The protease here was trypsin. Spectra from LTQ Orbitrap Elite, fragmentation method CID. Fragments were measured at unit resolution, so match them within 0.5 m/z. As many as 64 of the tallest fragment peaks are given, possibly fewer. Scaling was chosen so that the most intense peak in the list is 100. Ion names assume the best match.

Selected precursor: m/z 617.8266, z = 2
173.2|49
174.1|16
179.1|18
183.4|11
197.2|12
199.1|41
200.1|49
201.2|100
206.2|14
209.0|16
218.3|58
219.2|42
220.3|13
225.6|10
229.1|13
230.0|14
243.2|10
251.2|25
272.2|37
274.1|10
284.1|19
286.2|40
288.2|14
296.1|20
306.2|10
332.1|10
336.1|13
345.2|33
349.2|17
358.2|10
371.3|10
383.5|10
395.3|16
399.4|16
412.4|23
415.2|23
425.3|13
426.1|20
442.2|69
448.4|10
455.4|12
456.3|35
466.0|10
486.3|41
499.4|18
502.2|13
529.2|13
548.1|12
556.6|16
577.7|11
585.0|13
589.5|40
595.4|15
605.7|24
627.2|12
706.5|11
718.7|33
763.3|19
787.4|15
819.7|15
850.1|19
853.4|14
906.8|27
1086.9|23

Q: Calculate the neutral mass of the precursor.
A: That works out to 1233.639 Da: (m/z − 1.00728) × 2.

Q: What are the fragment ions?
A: 218.3 is y2, 442.2 is y4, 718.7 is y6, 819.7 is y7, 906.8 is y8, 201.2 is b2, 425.3 is y4-NH3, 183.4 is b2-H2O, 399.4 is b4-NH3, 499.4 is b5-H2O, 173.2 is a2

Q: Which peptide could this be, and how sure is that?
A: SLQSTLYSHAK
Estimated confidence: 98%
Other contenders: none found

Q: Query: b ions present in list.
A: b2.

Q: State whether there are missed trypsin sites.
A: The peptide contains none.

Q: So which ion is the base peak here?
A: It is b2 at m/z 201.2: the first 2 residues (SL), charge 1+.